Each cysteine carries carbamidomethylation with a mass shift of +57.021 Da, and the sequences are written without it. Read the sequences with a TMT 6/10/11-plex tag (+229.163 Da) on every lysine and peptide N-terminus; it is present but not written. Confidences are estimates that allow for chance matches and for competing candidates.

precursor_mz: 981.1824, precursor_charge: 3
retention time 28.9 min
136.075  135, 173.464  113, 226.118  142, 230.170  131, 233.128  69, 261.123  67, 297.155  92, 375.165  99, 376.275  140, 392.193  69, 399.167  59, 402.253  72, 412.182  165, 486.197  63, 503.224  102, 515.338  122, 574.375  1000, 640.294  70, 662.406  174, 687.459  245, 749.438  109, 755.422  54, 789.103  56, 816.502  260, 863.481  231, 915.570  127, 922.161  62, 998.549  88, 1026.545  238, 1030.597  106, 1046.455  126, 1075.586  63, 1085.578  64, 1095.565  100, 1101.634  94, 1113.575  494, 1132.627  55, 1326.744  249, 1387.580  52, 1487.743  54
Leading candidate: ATIFSNYSPYNQPQADVELPTK
ID confidence: very strong
Molecular formula: C128[13C]8H207N29[15N]2O41
Mass error: -0.7 ppm
Matched intensity: 87%
Bond coverage: 16 of 21
Protein's organism: Chaetomium thermophilum
Neutral mass: 2940.525 Da
Order taken from the database: A1-T2, P9-N11, P13-Q14, P20-T21
Peak labels:
136.075	Y immonium
226.118	internal-QP
230.170	cleaved tag
233.128	internal-PY-CO
261.123	internal-PY
297.155	internal-PQA
375.165	internal-PYN
376.275	y1
402.253	b2
412.182	internal-PQAD
503.224	internal-PYNQ
515.338	b3
574.375	y3
640.294	internal-PQADVE
662.406	b4
687.459	y4
749.438	b5
816.502	y5
863.481	b6
915.570	y6
998.549	a7
1026.545	b7
1030.597	y7
1085.578	a8
1095.565	b8-H2O
1101.634	y8
1113.575	b8
1326.744	y10
1487.743	b11

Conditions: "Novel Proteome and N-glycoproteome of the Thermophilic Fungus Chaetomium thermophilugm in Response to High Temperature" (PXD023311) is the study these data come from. The material is from Thermochaetoides thermophila. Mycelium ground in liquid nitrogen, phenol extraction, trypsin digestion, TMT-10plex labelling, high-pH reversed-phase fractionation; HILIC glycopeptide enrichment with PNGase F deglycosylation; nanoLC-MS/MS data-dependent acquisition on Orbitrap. The digestion used trypsin. The measurements used Q Exactive Plus as the mass spectrometer and HCD for fragmentation.